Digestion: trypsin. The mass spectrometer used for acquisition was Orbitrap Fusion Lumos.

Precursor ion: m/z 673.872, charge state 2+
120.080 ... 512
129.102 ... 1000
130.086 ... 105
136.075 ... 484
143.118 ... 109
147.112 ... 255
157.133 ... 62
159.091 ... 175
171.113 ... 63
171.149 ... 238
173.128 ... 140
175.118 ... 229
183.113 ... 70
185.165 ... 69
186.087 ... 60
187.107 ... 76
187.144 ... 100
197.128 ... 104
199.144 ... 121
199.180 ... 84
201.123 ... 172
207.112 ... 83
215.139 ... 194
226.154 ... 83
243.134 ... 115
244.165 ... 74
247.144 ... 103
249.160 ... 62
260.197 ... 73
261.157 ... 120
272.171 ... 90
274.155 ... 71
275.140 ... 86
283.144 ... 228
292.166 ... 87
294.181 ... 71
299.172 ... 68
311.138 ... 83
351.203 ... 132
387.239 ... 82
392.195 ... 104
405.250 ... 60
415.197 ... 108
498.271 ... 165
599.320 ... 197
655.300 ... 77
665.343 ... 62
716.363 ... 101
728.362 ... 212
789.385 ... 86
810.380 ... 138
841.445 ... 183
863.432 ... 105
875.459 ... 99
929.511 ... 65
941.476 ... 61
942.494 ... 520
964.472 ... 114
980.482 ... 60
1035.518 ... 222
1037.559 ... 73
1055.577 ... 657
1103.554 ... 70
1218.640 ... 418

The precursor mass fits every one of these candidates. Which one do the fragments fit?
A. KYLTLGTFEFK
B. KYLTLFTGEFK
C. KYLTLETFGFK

C - KYLTLETFGFK.

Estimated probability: 99%
Peak identities:
* 120.080 = imm. F
* 129.102 = y1-H2O
* 130.086 = y1-NH3
* 136.075 = imm. Y
* 147.112 = y1
* 187.144 = int LT-CO
* 197.128 = int LT-H2O
* 215.139 = int LT
* 243.134 = int LE
* 274.155 = b2-H2O
* 275.140 = b2-NH3
* 292.166 = b2
* 294.181 = y2
* 351.203 = y3
* 387.239 = b3-H2O
* 405.250 = b3
* 498.271 = y4
* 599.320 = y5
* 728.362 = y6
* 841.445 = y7
* 942.494 = y8
* 1037.559 = y9-H2O
* 1055.577 = y9
* 1218.640 = y10